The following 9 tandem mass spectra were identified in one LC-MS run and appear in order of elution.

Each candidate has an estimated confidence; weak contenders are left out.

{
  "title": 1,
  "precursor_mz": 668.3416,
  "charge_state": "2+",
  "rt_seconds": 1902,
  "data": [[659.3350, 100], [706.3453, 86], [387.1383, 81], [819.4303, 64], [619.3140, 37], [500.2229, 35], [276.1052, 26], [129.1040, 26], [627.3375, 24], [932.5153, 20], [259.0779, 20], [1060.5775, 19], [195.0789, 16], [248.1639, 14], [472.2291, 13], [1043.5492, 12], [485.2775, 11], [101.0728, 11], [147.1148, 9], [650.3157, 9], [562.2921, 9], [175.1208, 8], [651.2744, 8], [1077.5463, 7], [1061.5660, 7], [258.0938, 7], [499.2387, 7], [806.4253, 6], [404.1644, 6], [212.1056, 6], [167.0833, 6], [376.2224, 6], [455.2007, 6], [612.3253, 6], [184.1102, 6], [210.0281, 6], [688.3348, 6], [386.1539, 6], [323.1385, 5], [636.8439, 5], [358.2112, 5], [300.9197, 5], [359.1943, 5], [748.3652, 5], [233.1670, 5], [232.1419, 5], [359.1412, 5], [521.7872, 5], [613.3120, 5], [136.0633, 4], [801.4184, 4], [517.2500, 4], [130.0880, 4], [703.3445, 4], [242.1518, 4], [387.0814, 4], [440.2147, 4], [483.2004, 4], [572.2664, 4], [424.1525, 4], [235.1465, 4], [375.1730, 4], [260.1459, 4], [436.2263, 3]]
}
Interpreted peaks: 147.1148 = y1 +K; 248.1639 = y2 +T; 376.2224 = y3 +Q; 562.2921 = y5 +GE; 619.3140 = y6 +G; 706.3453 = y7 +S; 819.4303 = y8 +L; 932.5153 = y9 +L; 1060.5775 = y10 +Q; 276.1052 = b2 +QM(+15.99); 404.1644 = b3 +Q; 517.2500 = b4 +L; 129.1040 = y1-H2O; 130.0880 = y1-NH3; 358.2112 = y3-H2O; 359.1943 = y3-NH3; 688.3348 = y7-H2O; 801.4184 = y8-H2O; 1043.5492 = y10-NH3; 521.7872 = y10-H2O 2+; 212.1056 = b2-CH4SO; 258.0938 = b2-H2O; 259.0779 = b2-NH3; 386.1539 = b3-H2O; 387.1383 = b3-NH3; 499.2387 = b4-H2O; 500.2229 = b4-NH3; 612.3253 = b5-H2O; 613.3120 = b5-NH3; 101.0728 = a1; 659.3350 = precursor-H2O 2+; 242.1518 = internal QL
Top candidate: QM(+15.99)QLLSGGEQTK [99%]
Precursor mass error: +13.9 ppm | Cleavages seen: 9 of 11 | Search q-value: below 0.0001 | Observed mass: 1334.669 Da

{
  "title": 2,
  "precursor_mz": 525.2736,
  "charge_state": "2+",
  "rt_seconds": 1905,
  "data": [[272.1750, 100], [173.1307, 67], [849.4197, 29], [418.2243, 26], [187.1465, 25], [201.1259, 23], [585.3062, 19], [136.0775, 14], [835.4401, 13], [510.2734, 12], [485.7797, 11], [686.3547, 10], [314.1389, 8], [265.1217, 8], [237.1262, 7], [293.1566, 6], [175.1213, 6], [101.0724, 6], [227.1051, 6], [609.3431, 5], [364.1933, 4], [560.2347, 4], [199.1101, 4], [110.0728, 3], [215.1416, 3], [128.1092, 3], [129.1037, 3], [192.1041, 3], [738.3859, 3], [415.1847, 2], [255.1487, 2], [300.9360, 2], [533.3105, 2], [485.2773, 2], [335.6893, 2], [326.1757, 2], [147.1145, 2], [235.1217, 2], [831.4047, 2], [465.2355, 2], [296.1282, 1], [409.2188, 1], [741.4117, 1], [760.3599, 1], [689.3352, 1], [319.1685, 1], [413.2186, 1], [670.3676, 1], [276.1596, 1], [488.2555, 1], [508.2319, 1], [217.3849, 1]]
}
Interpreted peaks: 175.1213 = y1 +R; 272.1750 = y2 +P; 488.2555 = y4 +TD; 585.3062 = y5 +P; 293.1566 = y5 2+; 686.3547 = y6 +T; 849.4197 = y7 +Y; 201.1259 = b2 +TV; 364.1933 = b3 +Y; 465.2355 = b4 +T; 255.1487 = y2-NH3; 831.4047 = y7-H2O; 760.3599 = b7-H2O; 173.1307 = a2; 199.1101 = internal TP; 237.1262 = internal YT-CO; 265.1217 = internal YT; 296.1282 = internal PTD-H2O; 314.1389 = internal PTD; 415.1847 = internal TPTD; 136.0775 = imm(Y)
Top candidate: TVYTPTDPR [99%]
Precursor mass error: +13.1 ppm | Cleavages seen: 6 of 8 | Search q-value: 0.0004 | Observed mass: 1048.533 Da
Apparently also in the isolation window: TIPEVPHEK/2 at m/z 525.29, with 147.1145 = y1; 215.1416 = b2; 276.1596 = y2; 413.2186 = y3; 510.2734 = y4; 609.3431 = y5; 738.3859 = y6; 835.4401 = y7

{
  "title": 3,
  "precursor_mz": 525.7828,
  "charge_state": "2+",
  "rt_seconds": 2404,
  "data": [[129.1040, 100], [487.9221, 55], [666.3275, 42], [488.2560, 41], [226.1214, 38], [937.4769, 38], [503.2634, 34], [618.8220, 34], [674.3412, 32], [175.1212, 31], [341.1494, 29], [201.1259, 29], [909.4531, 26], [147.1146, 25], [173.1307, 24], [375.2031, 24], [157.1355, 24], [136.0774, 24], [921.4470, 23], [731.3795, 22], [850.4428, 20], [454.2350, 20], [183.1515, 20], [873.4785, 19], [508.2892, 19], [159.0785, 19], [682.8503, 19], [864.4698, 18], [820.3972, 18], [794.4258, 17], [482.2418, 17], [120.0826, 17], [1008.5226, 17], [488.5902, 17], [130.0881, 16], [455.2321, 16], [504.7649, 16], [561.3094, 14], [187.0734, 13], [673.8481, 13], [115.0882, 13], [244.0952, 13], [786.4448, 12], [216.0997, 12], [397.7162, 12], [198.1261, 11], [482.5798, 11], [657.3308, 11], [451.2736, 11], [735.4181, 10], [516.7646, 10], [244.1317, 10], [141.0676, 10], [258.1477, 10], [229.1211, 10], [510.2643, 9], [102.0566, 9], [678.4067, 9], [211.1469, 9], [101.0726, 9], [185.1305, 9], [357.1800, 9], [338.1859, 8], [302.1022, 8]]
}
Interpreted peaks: 147.1146 = y1 +K; 508.2892 = y4 +TM(+15.99)L; 735.4181 = y6 +NL; 850.4428 = y7 +D; 937.4769 = y8 +S; 201.1259 = b2 +IS; 129.1040 = y1-H2O; 130.0881 = y1-NH3; 786.4448 = y7-CH4SO; 873.4785 = y8-CH4SO; 173.1307 = a2
Top candidate: ISDNLTM(+15.99)LK [90%]
Precursor mass error: +7.9 ppm | Cleavages seen: 5 of 8 | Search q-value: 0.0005 | Observed mass: 1049.551 Da
Apparently also in the isolation window: LPQDIVDKYQAER/3 at m/z 525.62, with 175.1212 = y1; 211.1469 = b2; 375.2031 = y3; 454.2350 = b4; 503.2634 = y4; 666.3275 = y5; 794.4258 = y6; 909.4531 = y7; 1008.5226 = y8

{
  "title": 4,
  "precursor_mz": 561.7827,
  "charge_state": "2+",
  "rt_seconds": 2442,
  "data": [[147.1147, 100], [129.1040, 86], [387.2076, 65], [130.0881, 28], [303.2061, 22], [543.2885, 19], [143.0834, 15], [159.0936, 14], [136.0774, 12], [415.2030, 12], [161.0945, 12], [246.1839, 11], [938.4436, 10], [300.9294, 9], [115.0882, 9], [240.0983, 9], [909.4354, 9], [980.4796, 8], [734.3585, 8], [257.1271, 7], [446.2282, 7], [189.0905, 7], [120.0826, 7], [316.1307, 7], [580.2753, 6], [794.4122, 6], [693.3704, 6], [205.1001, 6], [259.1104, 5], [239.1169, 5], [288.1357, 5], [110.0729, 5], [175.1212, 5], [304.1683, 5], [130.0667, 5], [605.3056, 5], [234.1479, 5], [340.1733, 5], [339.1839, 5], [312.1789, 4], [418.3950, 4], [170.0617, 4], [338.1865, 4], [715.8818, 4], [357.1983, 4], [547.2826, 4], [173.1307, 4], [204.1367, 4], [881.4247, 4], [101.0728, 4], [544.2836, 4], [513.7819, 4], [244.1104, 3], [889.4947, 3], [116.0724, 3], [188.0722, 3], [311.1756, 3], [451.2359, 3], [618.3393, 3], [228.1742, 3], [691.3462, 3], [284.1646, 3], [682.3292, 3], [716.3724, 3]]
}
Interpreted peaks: 175.1212 = y1 +R; 304.1683 = y2 +E; 451.2359 = y3 +F; 580.2753 = y4 +E; 693.3704 = y5 +L; 794.4122 = y6 +T; 909.4354 = y7 +D; 980.4796 = y8 +A; 143.0834 = b2 +AA; 543.2885 = b6; 115.0882 = a2; 120.0826 = imm(F)
Top candidate: AAADTLEFER [90%]
Precursor mass error: +13.8 ppm | Cleavages seen: 8 of 9 | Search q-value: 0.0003 | Observed mass: 1121.551 Da

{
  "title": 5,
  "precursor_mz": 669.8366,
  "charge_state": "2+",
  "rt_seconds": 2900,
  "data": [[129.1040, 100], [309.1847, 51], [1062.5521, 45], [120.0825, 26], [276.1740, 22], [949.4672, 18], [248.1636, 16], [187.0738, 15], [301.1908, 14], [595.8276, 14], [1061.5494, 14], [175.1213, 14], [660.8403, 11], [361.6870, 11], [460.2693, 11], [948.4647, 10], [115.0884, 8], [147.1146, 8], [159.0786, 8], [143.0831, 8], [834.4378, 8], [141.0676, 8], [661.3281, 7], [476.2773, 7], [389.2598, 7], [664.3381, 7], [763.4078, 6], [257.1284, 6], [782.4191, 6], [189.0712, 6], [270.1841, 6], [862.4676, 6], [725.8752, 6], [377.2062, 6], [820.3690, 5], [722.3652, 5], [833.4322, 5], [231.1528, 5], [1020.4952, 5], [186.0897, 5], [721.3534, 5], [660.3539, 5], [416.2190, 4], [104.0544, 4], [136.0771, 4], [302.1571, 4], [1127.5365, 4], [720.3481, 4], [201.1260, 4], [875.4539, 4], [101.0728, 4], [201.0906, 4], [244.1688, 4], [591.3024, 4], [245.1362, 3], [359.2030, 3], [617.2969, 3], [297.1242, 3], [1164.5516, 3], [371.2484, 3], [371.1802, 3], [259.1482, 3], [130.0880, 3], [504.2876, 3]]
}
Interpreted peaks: 175.1213 = y1 +R; 460.2693 = y3 +RE; 722.3652 = y5 +FD; 361.6870 = y5 2+; 189.0712 = b2 +MG; 302.1571 = b3 +L; 617.2969 = b6 +SLD; 1164.5516 = b10; 820.3690 = y6-NH3; 1020.4952 = y8-NH3; 371.1802 = b4-H2O; 661.3281 = precursor-NH3 2+; 104.0544 = imm(M); 120.0825 = imm(F)
Top candidate: MGLSLDFDRER [99%]
Precursor mass error: +14.1 ppm | Cleavages seen: 5 of 10 | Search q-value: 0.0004 | Observed mass: 1337.659 Da
Apparently also in the isolation window: FKLDLEDVETK/2 at m/z 668.86, with 147.1146 = y1; 248.1636 = y2; 276.1740 = b2; 377.2062 = y3; 389.2598 = b3; 476.2773 = y4; 504.2876 = b4; 591.3024 = y5; 720.3481 = y6; 833.4322 = y7; 948.4647 = y8; 1061.5494 = y9

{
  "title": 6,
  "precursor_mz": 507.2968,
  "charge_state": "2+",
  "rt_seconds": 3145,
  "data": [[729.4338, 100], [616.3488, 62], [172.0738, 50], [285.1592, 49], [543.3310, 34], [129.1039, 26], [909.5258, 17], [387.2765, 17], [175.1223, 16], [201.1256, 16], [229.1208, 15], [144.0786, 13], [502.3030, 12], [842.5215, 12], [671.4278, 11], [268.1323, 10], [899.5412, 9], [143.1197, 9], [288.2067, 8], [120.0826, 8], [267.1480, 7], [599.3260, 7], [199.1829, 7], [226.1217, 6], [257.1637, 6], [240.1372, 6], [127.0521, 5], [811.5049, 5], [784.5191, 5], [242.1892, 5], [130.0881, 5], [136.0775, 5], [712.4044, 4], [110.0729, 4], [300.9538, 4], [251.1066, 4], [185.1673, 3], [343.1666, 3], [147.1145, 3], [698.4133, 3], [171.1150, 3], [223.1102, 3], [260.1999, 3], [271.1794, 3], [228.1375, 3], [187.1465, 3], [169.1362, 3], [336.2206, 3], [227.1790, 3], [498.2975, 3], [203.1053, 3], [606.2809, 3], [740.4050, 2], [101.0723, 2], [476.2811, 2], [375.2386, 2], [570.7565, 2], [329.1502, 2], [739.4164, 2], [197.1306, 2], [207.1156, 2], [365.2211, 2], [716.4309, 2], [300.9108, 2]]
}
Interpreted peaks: 175.1223 = y1 +R; 288.2067 = y2 +L; 387.2765 = y3 +V; 502.3030 = y4 +D; 616.3488 = y5 +N; 729.4338 = y6 +L; 365.2211 = y6 2+; 842.5215 = y7 +L; 899.5412 = y8 +G; 172.0738 = b2 +NG; 285.1592 = b3 +L; 271.1794 = y2-NH3; 599.3260 = y5-NH3; 712.4044 = y6-NH3; 267.1480 = b3-H2O; 268.1323 = b3-NH3; 144.0786 = a2; 257.1637 = a3; 143.1197 = internal GL-CO; 171.1150 = internal GL; 199.1829 = internal LL-CO; 227.1790 = internal LL; 228.1375 = internal LN; 329.1502 = internal NDV; 343.1666 = internal LND
Top candidate: NGLLNDVLR [99%]
Precursor mass error: +12.3 ppm | Cleavages seen: 8 of 8 | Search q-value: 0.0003 | Observed mass: 1012.579 Da

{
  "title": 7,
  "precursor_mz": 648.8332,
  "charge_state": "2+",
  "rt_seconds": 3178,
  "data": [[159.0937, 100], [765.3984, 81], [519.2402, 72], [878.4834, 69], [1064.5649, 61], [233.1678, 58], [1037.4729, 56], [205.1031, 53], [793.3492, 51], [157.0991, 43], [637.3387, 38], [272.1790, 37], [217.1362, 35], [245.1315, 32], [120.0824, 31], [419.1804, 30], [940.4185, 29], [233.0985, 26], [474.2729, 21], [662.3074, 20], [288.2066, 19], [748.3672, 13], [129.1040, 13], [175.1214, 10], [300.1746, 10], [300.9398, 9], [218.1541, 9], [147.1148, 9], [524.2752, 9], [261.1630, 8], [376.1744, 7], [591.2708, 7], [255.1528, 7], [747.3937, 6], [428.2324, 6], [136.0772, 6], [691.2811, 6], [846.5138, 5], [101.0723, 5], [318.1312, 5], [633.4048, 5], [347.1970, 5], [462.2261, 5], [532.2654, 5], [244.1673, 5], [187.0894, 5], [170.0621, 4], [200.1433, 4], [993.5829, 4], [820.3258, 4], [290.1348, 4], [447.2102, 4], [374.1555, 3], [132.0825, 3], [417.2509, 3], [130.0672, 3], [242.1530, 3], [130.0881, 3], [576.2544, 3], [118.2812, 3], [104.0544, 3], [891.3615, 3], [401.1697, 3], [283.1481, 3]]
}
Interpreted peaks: 175.1214 = y1 +R; 288.2066 = y2 +L; 417.2509 = y3 +E; 474.2729 = y4 +G; 637.3387 = y5 +Y; 765.3984 = y6 +Q; 878.4834 = y7 +I; 1064.5649 = y8 +W; 233.0985 = b2 +TM; 419.1804 = b3 +W; 532.2654 = b4 +I; 747.3937 = y6-H2O; 748.3672 = y6-NH3; 524.2752 = y8-NH3 2+; 401.1697 = b3-H2O; 205.1031 = a2; 242.1530 = internal IQ; 272.1790 = internal WI-CO; 290.1348 = internal MW-CO; 300.1746 = internal WI; 318.1312 = internal MW; 428.2324 = internal WIQ; 101.0723 = imm(Q); 104.0544 = imm(M); 136.0772 = imm(Y); 159.0937 = imm(W)
Top candidate: TMWIQYGELR [99%]
Precursor mass error: +14.3 ppm | Cleavages seen: 8 of 9 | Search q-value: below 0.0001 | Observed mass: 1295.652 Da

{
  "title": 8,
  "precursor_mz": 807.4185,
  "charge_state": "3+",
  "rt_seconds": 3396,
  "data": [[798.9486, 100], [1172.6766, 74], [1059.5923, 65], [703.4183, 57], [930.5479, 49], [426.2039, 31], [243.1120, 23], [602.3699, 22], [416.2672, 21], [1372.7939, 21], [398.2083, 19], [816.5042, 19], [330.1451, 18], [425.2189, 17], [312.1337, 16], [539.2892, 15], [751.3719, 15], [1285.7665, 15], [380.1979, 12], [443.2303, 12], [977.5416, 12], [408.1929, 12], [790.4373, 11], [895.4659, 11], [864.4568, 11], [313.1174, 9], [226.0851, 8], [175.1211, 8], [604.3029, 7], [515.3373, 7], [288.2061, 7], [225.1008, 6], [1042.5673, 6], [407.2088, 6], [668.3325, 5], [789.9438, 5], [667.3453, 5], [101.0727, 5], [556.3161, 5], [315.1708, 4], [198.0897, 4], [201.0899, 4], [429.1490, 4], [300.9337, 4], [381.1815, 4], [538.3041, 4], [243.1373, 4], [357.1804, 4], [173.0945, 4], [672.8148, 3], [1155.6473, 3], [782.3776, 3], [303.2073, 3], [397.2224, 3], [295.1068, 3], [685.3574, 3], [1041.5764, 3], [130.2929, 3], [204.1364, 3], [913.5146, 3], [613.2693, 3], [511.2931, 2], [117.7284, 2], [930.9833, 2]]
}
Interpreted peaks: 204.1364 = y2 +GK; 303.2073 = y3 +V; 604.3029 = y6 +GED; 751.3719 = y7 +F; 864.4568 = y8 +I; 977.5416 = y9 +L; 895.4659 = y16 2+; 201.0899 = b2 +EA; 672.8148 = b12 2+; 1059.5923 = y10-NH3; 429.1490 = b4-H2O; 613.2693 = b6-H2O; 173.0945 = a2
Top candidate: EAMDLALEKDNNVLIFGEDVGK [90%]
Precursor mass error: +16.3 ppm | Cleavages seen: 9 of 21 | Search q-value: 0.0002 | Observed mass: 2419.234 Da
Apparently also in the isolation window: QNSILENITSVQLR/2 at m/z 807.95, with 175.1211 = y1; 243.1120 = b2; 288.2061 = y2; 330.1451 = b3; 416.2672 = y3; 443.2303 = b4; 515.3373 = y4; 556.3161 = b5; 602.3699 = y5; 685.3574 = b6; 703.4183 = y6; 816.5042 = y7; 930.5479 = y8; 1172.6766 = y10; 1285.7665 = y11; 1372.7939 = y12

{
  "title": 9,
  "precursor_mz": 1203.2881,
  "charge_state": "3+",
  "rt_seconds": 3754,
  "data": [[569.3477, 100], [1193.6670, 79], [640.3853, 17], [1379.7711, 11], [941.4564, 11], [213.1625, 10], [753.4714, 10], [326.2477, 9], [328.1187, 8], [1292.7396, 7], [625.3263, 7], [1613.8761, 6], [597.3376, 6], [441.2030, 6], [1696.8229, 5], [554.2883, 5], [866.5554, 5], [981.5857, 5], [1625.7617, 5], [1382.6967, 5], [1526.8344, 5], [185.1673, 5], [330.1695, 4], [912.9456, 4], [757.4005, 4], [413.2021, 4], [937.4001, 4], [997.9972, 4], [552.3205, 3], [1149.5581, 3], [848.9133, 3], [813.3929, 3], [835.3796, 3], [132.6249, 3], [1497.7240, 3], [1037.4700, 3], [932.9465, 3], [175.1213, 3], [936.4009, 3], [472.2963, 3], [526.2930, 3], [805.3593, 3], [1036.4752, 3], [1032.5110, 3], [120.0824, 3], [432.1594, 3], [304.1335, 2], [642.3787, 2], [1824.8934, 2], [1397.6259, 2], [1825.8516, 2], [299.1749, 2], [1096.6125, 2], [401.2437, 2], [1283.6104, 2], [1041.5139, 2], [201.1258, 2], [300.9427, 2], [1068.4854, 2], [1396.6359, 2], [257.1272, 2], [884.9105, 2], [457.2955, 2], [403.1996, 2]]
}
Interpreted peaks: 175.1213 = y1 +R; 472.2963 = y4 +PSL; 569.3477 = y5 +P; 640.3853 = y6 +A; 753.4714 = y7 +L; 866.5554 = y8 +I; 981.5857 = y9 +D; 1096.6125 = y10 +D; 1193.6670 = y11 +P; 597.3376 = y11 2+; 1292.7396 = y12 +V; 1379.7711 = y13 +S; 1526.8344 = y14 +F; 1613.8761 = y15 +S; 213.1625 = b2 +VI; 326.2477 = b3 +I; 642.3787 = b6 +MGQ; 757.4005 = b7 +D; 1382.6967 = b12; 1497.7240 = b13 +D; 813.3929 = b14 2+ +Q; 1696.8229 = b15 +A; 848.9133 = b15 2+; 1824.8934 = b16 +Q; 912.9456 = b16 2+; 941.4564 = b17 2+ +G; 997.9972 = b18 2+ +L; 1041.5139 = b19 2+ +S; 552.3205 = y5-NH3; 932.9465 = b17-NH3 2+; 1032.5110 = b19-H2O 2+; 1149.5581 = b21-H2O 2+; 185.1673 = a2; 201.1258 = internal LS; 257.1272 = internal AQG; 299.1749 = internal QGL; 328.1187 = internal PDD; 432.1594 = internal MGQD; 441.2030 = internal PDDI; 554.2883 = internal PDDIL; 625.3263 = internal PDDILA; 120.0824 = imm(F)
Top candidate: VIIMGQDPYHEVDQAQGLSFSVPDDILAPPSLR [99%]
Precursor mass error: +11.0 ppm | Cleavages seen: 23 of 32 | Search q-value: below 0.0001 | Observed mass: 3606.842 Da

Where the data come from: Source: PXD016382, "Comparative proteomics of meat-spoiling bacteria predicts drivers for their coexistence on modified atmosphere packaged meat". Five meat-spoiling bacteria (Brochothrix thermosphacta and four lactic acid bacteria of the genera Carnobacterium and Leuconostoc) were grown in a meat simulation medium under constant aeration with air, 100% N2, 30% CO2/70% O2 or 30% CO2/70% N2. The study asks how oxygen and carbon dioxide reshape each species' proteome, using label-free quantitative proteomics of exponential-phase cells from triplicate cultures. Conditions of this sample: material: bacterial cells; medium: meat simulation medium; time: exponential growth phase. The proteins were cleaved with trypsin. The fragmentation method was HCD, and the measurements were made on Q Exactive HF-X.